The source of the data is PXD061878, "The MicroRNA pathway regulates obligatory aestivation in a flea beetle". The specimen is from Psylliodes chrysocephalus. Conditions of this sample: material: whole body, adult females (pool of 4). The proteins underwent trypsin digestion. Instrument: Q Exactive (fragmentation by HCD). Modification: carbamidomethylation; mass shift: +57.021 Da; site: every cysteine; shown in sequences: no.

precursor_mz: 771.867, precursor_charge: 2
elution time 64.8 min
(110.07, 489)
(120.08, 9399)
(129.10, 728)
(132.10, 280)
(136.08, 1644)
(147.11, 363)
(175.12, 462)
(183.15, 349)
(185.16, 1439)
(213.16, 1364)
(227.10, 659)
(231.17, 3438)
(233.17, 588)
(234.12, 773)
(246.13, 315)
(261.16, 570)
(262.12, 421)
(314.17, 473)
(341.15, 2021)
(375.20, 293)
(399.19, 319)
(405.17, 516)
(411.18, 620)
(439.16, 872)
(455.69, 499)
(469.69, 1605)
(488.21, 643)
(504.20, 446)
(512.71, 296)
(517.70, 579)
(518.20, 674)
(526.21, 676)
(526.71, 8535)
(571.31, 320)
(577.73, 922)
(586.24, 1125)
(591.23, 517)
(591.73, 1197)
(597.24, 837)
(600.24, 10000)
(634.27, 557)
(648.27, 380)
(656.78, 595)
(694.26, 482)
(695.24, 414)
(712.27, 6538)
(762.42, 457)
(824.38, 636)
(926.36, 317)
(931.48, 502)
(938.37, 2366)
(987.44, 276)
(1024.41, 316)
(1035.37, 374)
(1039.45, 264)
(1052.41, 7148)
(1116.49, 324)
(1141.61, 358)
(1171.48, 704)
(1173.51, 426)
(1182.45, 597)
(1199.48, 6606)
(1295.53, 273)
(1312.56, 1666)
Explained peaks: 110.07 = immonium H, 120.08 = immonium F, 132.10 = y1, 213.16 = y2-18, 227.10 = int. PE, 231.17 = y2, 233.17 = int. FI-28, 234.12 = int. NF-28, 246.13 = a2, 261.16 = int. FI, 262.12 = int. NF, 341.15 = int. PEN, 375.20 = int. NFI, 405.17 = b7^2, 411.18 = b3, 439.16 = int. HDAD, 469.69 = b8^2, 488.21 = int. PENF, 517.70 = b9-18^2, 518.20 = b9-17^2, 526.21 = b4, 526.71 = b9^2, 591.23 = b10-18^2, 591.73 = b10-17^2, 597.24 = b5, 600.24 = b10^2, 648.27 = b11-17^2, 656.78 = b11^2, 694.26 = b6-18, 712.27 = b6, 938.37 = b8, 1024.41 = a9, 1035.37 = b9-17, 1052.41 = b9, 1171.48 = a10, 1182.45 = b10-17, 1199.48 = b10, 1295.53 = b11-17, 1312.56 = b11
Assignment: CIHDADPENFIVL (99%)
Mods: only the fixed ones; Share of listed intensity explained: 85%; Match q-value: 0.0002; Protein: Uncharacterized protein (PSYICH_LOCUS7881, A0A9P0G9J8); Location: 129-141; Protein's organism: Psylliodes chrysocephalus; Observed mass: 1541.719 Da